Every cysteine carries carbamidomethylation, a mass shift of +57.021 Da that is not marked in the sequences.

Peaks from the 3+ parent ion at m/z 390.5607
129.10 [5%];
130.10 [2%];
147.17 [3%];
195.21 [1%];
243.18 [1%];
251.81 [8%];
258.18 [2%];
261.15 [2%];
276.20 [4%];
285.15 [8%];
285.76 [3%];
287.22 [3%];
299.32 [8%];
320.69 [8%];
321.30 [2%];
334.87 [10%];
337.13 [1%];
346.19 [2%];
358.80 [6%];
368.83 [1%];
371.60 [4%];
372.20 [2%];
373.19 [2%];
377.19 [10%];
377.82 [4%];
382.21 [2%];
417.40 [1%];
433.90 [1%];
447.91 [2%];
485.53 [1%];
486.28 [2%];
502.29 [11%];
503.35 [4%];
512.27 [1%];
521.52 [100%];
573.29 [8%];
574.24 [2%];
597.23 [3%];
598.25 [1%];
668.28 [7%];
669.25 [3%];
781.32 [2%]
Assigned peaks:
147.17 → y(1) +K
276.20 → y(2) +E
502.29 → y(4) +LL
251.81 → y(4)^2
573.29 → y(5) +A
287.22 → y(5)^2
521.52 → y(9)^2
597.23 → b(6)
299.32 → b(6)^2
668.28 → b(7) +A
334.87 → b(7)^2
447.91 → b(9)^2 +LL
258.18 → y(2)-H2O
372.20 → y(3)-NH3
382.21 → b(8)-H2O^2
503.35 → y(4) M+1
574.24 → y(5) M+1
598.25 → b(6) M+1
669.25 → b(7) M+1
Likeliest peptide: GAAHLFALLEK (0.99)
PTMs: none | Chemical formula: C55H88N14O14 | Calculated monoisotopic mass: 1168.6604 Da | Mass error: -0.1 ppm | Intensity explained: 73% | Backbone bonds with an ion: 5 of 10 | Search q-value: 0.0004 | Specificity: one end was not made by the enzyme

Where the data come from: Recorded for this sample: run type: standard; material: synthetic tryptic peptide pool. Peptides were fragmented with CID and the spectra were recorded on Orbitrap Fusion ETD. MS2 resolution: low (0.5 m/z tolerance). These are synthetic peptides, not a digest.